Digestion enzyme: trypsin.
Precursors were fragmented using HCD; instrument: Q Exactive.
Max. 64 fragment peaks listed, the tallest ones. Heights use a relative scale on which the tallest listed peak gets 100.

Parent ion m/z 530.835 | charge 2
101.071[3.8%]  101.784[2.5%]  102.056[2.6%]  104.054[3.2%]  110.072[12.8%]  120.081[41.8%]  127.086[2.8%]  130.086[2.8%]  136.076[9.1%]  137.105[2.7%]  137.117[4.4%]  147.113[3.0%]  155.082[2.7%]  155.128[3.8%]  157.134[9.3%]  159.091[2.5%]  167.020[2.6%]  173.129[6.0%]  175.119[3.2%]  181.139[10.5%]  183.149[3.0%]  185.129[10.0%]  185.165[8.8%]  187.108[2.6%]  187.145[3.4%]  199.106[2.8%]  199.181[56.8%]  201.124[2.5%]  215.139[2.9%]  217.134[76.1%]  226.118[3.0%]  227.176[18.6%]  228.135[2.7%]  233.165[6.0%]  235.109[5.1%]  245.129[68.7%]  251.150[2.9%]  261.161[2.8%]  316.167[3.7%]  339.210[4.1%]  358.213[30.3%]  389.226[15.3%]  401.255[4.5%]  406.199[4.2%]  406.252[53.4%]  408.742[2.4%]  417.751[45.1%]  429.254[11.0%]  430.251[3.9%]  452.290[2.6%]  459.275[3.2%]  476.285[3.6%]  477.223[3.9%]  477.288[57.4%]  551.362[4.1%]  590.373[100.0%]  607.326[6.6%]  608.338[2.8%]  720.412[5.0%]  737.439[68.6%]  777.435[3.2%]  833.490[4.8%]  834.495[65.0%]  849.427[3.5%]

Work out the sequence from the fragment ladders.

The precursor's neutral mass is 1059.655 Da, given m/z 530.835 and charge 2+.

Take water plus a proton (19.018) as the start and read the y series from the C-terminus:
y1 181.139: +162.121 = R(+6.02)
y? 406.252: +225.113 = a gap that may be P + Q (this step gives no order)
y? 477.288: +71.036 = A
y? 590.373: +113.085 = L/I
y? 737.439: +147.066 = F
y? 834.495: +97.056 = P
Subtracting the last y ion from MH+: 226.17 = possibly L/I + L/I

These singly charged ions give only part of the sequence: <gap 226.17>PFLA<gap 225.113>R[Label:13C(6)]. Mass does not tell L from I, so L stands for either.

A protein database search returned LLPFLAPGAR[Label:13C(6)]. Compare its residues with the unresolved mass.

The gap of 226.17 is LL, calculated 226.168.
The gap of 225.113 is PGA, calculated 225.111.
The whole peptide comes to 1059.654 Da, against 1059.655 measured.

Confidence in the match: secure, 99%
Annotated peaks:
181.139 → y1
406.252 → y4
477.288 → y5
590.373 → y6
737.439 → y7
834.495 → y8
417.751 → y8²⁺
227.176 → b2
389.226 → y4-NH3
720.412 → y7-NH3
199.181 → a2
127.086 → int(PG-CO)
155.082 → int(PG)
157.134 → int(LA-CO)
185.129 → int(LA)
217.134 → int(PF-CO)
226.118 → int(APG)
233.165 → int(FL-CO)
245.129 → int(PF)
261.161 → int(FL)
358.213 → int(LPF)
429.254 → int(PFLA)
120.081 → imm F